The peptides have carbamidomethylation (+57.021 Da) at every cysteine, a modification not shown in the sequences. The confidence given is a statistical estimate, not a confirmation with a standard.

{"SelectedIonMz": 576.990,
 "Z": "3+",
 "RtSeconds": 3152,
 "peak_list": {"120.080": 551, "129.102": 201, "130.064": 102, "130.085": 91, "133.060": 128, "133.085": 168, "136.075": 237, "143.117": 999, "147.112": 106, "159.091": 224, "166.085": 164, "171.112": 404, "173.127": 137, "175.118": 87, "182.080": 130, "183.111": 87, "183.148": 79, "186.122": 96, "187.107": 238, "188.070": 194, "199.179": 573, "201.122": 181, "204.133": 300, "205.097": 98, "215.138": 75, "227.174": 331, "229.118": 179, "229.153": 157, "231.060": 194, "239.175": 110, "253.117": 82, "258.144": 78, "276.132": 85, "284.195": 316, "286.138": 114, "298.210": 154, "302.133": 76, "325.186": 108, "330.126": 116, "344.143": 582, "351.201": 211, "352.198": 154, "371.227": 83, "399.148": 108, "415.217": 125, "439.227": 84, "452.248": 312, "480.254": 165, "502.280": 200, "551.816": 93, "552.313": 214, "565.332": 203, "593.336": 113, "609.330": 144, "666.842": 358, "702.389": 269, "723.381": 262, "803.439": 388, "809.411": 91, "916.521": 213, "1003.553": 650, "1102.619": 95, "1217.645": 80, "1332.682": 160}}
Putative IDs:
1. GLILDDVSLTHLTFGK (confidence 99%)
Mods: none
Observed mass: 1727.948 Da
Specificity: one end was not made by the enzyme
Order not shown by the fragments: G1-L2
Interpreted peaks: 147.112 y1 | 204.133 y2 | 351.201 y3 | 452.248 y4 | 565.332 y5 | 702.389 y6 | 803.439 y7 | 916.521 y8 | 1003.553 y9 | 502.280 y9^2 | 1102.619 y10 | 551.816 y10^2 | 1217.645 y11 | 609.330 y11^2 | 1332.682 y12 | 666.842 y12^2 | 723.381 y13^2 | 171.112 b2 | 284.195 b3 | 129.102 y1-18 | 130.085 y1-17 | 186.122 y2-18 | 187.107 y2-17 | 143.117 a2 | 173.127 int. SL-28 | 183.111 int. SL-18 | 199.179 int. LI-28 | 201.122 int. SL | 205.097 int. FG | 215.138 int. LT | 227.174 int. LI | 229.118 int. LD | 231.060 int. DD | 302.133 int. DVS | 330.126 int. DDV | 344.143 int. LDD | 352.198 int. LTH | 415.217 int. DVSL | 439.227 int. SLTH | 120.080 immonium F

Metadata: Sample details: material: liver. Proteolytic enzyme: trypsin. Acquired with HCD fragmentation.